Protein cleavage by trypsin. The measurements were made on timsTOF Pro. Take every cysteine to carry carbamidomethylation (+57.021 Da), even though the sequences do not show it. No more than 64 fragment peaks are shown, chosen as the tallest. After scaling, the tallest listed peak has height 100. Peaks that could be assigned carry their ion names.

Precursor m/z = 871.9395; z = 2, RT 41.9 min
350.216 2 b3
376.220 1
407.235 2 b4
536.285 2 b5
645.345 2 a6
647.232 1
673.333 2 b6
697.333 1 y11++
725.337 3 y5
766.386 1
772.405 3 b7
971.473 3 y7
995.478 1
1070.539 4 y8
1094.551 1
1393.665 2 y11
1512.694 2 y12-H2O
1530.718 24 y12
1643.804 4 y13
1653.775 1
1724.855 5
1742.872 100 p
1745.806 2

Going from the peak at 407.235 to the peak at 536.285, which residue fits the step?
The spacing of 129.050 matches glutamate (E), whose residue mass is 129.043.

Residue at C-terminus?
Arginine, i.e. R.

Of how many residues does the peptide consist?
14 amino acid residues.

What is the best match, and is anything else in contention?
#1 VLHGEHVVFYCLNR, probability 99%